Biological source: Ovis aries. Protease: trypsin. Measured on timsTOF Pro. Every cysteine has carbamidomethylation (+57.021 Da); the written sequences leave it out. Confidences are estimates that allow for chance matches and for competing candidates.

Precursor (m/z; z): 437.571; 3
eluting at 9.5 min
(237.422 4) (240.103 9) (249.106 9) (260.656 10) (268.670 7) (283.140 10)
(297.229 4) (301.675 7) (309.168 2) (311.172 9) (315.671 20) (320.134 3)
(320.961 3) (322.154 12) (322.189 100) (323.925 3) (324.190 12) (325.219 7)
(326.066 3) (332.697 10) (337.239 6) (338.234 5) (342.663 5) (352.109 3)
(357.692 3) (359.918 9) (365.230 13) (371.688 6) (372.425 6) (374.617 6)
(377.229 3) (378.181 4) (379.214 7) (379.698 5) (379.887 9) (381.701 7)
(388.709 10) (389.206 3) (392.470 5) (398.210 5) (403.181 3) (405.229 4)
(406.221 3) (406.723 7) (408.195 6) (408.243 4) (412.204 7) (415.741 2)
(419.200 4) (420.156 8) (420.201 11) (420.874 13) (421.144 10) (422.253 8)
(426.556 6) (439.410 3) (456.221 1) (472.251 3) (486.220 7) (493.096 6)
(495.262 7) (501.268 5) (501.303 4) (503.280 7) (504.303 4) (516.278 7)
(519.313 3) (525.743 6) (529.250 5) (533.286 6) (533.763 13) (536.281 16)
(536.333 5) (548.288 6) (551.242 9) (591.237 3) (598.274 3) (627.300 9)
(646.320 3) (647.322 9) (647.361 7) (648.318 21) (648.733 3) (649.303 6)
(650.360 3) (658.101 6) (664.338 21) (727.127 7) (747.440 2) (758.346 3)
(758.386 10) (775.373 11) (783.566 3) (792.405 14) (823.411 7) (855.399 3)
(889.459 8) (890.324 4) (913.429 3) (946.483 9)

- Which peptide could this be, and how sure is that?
  KVHGPQQVDFR
How sure: very strong

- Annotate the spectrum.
  * 322.189 = y2
* 536.281 = y4
* 664.338 = y5
* 792.405 = y6
* 889.459 = y7
* 946.483 = y8
* 365.230 = b3
* 422.253 = b4
* 519.313 = b5
* 647.361 = b6
* 324.190 = b6 2+
* 495.262 = b9 2+
* 419.200 = y3-H2O
* 646.320 = y5-H2O
* 647.322 = y5-NH3
* 775.373 = y6-NH3
* 533.763 = y9-NH3 2+
* 405.229 = b4-NH3
* 501.303 = b5-H2O
* 315.671 = b6-NH3 2+
* 758.386 = b7-NH3
* 379.214 = b7-H2O 2+
* 379.698 = b7-NH3 2+
* 337.239 = a3
* 283.140 = int(GPQ)
* 420.201 = int(HGPQ)

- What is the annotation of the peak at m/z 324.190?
  For m/z 324.190, the assignment is b6 2+: the first 6 residues (KVHGPQ), charge 2+.

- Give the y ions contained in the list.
  y2, y4, y5, y6, y7 and y8.